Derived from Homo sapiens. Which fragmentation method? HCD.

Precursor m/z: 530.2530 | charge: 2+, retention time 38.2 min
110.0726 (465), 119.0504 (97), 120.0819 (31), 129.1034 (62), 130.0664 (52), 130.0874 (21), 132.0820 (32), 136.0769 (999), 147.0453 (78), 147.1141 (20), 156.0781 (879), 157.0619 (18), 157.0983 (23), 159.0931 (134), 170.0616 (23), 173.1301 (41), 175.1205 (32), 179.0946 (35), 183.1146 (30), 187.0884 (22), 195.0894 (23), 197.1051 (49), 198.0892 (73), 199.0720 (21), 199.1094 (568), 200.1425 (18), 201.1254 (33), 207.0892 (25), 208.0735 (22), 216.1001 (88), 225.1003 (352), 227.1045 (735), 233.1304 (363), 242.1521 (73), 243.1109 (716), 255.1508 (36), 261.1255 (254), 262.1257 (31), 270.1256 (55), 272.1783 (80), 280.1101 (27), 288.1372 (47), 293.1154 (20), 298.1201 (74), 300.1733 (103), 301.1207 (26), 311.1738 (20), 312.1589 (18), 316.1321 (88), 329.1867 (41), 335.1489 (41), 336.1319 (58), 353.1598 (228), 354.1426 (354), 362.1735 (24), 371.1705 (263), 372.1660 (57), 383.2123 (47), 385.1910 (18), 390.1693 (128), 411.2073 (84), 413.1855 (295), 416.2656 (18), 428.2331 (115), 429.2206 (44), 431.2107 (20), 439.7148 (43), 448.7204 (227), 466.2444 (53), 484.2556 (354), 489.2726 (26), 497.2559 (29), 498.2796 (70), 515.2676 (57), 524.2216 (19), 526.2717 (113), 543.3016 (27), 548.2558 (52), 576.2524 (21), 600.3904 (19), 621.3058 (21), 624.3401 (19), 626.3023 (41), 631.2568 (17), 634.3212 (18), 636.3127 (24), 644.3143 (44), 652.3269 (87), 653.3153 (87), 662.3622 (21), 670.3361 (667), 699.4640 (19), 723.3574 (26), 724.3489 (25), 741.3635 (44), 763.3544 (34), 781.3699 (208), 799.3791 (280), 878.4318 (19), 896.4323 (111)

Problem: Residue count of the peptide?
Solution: A total of 8 residues.

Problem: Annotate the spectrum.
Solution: 156.08 (y1), 243.11 (y2), 371.17 (y3), 484.26 (y4), 670.34 (y5), 799.38 (y6), 896.43 (y7), 448.72 (y7^2), 261.13 (b2), 390.17 (b3), 576.25 (b4), 225.10 (y2-H2O), 353.16 (y3-H2O), 354.14 (y3-NH3), 466.24 (y4-H2O), 652.33 (y5-H2O), 653.32 (y5-NH3), 781.37 (y6-H2O), 439.71 (y7-H2O^2), 233.13 (a2), 362.17 (a3), 548.26 (a4), 198.09 (QS-H2O internal), 199.11 (PE-CO internal), 216.10 (QS internal), 227.10 (PE internal), 242.15 (LQ internal), 272.18 (WL-CO internal), 288.14 (EW-CO internal), 298.12 (EW-H2O internal), 300.17 (WL internal), 311.17 (LQS-H2O internal), 316.13 (EW internal), 329.19 (LQS internal), 413.19 (PEW internal), 428.23 (WLQ internal), 515.27 (WLQS internal), 526.27 (PEWL internal), 741.36 (PEWLQS internal), 110.07 (imm. H), 136.08 (imm. Y), 159.09 (imm. W)

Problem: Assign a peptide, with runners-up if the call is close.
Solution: YPEWLQSH
Estimated probability: 99%
Also possible: n/a

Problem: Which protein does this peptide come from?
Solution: Peroxisomal biogenesis factor 19 (PEX19, P40855), residues 199 to 206.